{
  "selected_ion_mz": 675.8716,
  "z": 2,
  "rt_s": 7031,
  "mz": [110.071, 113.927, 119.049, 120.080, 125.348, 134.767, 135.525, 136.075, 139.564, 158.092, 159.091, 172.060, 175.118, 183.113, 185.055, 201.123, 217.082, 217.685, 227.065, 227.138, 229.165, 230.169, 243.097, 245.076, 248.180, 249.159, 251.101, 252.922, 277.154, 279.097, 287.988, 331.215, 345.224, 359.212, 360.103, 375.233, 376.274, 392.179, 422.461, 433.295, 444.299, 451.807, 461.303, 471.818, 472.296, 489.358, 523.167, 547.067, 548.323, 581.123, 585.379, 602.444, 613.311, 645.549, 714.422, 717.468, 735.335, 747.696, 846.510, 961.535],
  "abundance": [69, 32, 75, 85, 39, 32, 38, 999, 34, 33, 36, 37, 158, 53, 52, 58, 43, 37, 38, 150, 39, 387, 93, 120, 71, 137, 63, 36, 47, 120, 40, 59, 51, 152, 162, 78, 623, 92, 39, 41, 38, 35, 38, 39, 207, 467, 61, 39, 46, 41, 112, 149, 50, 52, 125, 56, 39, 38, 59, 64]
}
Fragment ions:
m/z 376.274: y1
m/z 489.358: y2
m/z 602.444: y3
m/z 717.468: y4
m/z 846.510: y5
m/z 961.535: y6
m/z 227.138: b2
m/z 217.082: DE-CO internal
m/z 227.065: DE-H2O internal
m/z 245.076: DE internal
m/z 249.159: LY-CO internal
m/z 251.101: YD-CO internal
m/z 277.154: LY internal
m/z 279.097: YD internal
m/z 360.103: DED internal
m/z 392.179: LYD internal
m/z 523.167: YDED internal
m/z 136.075: imm Y
m/z 230.169: whole tag
Likeliest peptide: (ac)-ALYDEDLLK(tmt), probability 0.99
Formula: C59[13C]4H100N11[15N]O20 | Calculated mass: 1349.7281 Da | Error: +0.4 ppm | Cleavages seen: 7 of 8 | Precursor neutral mass: 1349.729 Da

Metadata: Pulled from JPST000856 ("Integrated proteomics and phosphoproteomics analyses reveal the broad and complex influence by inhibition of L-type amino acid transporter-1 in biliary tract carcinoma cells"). Source organism: Homo sapiens. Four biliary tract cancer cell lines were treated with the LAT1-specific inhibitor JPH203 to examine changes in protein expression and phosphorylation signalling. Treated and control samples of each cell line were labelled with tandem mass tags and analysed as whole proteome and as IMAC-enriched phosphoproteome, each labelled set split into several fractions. Enzyme used for proteolysis: trypsin. The peptides were measured on Q Exactive.